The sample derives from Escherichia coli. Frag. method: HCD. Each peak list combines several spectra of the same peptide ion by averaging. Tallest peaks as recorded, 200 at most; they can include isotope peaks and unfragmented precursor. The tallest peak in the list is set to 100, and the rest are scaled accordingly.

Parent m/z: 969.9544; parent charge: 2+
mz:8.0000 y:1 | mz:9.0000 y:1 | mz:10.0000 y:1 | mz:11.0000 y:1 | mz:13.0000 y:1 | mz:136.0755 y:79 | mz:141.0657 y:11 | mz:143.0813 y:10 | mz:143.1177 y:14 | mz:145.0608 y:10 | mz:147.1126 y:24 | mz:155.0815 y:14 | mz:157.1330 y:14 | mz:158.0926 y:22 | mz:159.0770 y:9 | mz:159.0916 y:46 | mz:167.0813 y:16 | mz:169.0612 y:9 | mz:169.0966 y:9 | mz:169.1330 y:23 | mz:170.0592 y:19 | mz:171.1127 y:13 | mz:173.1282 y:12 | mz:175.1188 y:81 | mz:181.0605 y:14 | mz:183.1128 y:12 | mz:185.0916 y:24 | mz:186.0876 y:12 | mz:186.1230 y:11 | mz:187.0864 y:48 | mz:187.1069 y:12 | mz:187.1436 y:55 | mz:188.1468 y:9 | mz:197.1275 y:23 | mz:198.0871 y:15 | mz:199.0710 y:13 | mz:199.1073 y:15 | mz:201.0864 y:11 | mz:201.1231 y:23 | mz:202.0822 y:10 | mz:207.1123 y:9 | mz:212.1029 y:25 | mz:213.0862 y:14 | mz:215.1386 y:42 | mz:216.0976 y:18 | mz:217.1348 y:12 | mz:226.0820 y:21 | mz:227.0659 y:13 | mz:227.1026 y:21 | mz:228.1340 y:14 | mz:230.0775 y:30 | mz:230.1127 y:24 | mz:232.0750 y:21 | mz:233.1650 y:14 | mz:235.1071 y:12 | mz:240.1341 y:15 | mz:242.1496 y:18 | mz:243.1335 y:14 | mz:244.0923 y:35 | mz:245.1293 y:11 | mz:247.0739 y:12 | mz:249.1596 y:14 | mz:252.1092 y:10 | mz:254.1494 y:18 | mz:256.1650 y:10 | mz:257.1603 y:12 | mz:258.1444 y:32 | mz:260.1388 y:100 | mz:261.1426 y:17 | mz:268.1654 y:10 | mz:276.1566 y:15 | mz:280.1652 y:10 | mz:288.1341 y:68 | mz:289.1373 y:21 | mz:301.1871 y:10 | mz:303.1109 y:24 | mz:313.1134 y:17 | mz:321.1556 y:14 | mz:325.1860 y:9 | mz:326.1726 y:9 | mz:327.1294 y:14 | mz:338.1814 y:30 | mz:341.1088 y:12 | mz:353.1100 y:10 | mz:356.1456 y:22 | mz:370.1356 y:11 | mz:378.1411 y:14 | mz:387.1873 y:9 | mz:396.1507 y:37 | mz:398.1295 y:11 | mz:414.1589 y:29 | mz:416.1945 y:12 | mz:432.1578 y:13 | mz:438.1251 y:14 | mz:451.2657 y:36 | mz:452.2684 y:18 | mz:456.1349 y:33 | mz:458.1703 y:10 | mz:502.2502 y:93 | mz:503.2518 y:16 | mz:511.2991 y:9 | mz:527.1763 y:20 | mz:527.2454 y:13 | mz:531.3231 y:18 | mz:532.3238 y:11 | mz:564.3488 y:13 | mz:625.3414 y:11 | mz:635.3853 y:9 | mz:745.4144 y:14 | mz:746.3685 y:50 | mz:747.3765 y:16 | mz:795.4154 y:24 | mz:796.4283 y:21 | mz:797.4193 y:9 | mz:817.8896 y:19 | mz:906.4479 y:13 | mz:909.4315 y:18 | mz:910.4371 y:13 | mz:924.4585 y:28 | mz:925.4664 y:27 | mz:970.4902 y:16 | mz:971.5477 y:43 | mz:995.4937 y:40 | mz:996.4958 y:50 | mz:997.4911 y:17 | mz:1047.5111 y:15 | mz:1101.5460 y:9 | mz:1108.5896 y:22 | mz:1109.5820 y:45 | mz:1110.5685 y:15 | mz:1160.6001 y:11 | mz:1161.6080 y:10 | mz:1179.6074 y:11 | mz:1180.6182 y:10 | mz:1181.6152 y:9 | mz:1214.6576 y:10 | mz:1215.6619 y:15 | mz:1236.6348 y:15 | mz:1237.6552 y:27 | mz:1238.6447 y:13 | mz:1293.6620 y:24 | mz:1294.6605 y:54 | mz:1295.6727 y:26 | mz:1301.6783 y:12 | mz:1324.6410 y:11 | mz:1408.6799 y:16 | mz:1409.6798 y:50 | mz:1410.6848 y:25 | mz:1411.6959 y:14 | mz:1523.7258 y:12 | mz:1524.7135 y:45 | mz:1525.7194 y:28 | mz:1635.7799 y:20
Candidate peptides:
1. TWQDN[Deamidated]GGALAEC[Carbamidomethyl]AILYR: high, 99%
Modified residues: deamidation on N5 and carbamidomethylation on C12
Formula: C84H127N23O28S
Monoisotopic mass: 1937.8942 Da
Intensity explained: 32%
Backbone bonds with an ion: 15 of 16
Taxon: Escherichia coli
Assignments:
| m/z | ion |
|---|---|
| 175.1188 | y(1) |
| 338.1814 | y(2) |
| 451.2657 | y(3) |
| 564.3488 | y(4) |
| 635.3853 | y(5) |
| 795.4154 | y(6) |
| 924.4585 | y(7) |
| 995.4937 | y(8) |
| 1108.5896 | y(9) |
| 1179.6074 | y(10) |
| 1236.6348 | y(11) |
| 1293.6620 | y(12) |
| 1408.6799 | y(13) |
| 1523.7258 | y(14) |
| 288.1341 | b(2) |
| 416.1945 | b(3) |
| 158.0926 | y(1)-17 |
| 321.1556 | y(2)-17 |
| 906.4479 | y(7)-18 |
| 260.1388 | a(2) |
| 186.0876 | internal GGA |
| 230.0775 | internal N[Deamidated]GG |
| 242.1496 | internal GAL |
| 256.1650 | internal ALA |
| 432.1578 | internal AEC[Carbamidomethyl]A |
| 136.0755 | immonium Y |
| 159.0916 | immonium W |
| 261.1426 | a(2) iso1 |
| 289.1373 | b(2) iso1 |
| 452.2684 | y(3) iso1 |
| 796.4283 | y(6) iso1 |
| 797.4193 | y(6) iso2 |
| 925.4664 | y(7) iso1 |
| 996.4958 | y(8) iso1 |
| 997.4911 | y(8) iso2 |
| 1180.6182 | y(10) iso1 |
| 1181.6152 | y(10) iso2 |